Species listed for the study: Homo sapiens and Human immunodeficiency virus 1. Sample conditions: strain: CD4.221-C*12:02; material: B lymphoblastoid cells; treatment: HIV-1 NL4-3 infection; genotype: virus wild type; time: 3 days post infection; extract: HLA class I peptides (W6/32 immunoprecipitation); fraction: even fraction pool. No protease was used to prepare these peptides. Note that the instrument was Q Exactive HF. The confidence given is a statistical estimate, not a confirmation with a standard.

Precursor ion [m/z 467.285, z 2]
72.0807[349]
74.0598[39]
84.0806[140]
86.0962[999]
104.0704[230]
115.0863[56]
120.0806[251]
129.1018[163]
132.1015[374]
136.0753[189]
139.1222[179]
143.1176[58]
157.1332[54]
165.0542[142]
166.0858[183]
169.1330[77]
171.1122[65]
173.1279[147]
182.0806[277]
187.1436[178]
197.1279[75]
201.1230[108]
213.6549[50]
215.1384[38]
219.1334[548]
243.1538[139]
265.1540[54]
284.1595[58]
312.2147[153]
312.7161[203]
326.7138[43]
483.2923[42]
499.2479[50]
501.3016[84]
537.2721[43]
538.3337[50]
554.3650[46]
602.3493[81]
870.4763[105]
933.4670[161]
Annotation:
132.1015 y(1) +L
219.1334 y(2) +S
215.1384 b(2) +TI
602.3493 b(6)
201.1230 y(2)-H2O
197.1279 b(2)-H2O
74.0598 a(1)
187.1436 a(2)
84.0806 immonium K-NH3
86.0962 immonium L/I
Ranked matches:
1. TIKSTAISL: medium, 70%
2. TLASKTISI: very low, 5%
The fragments do not clearly separate these candidates.
Neutral mass: 932.555 Da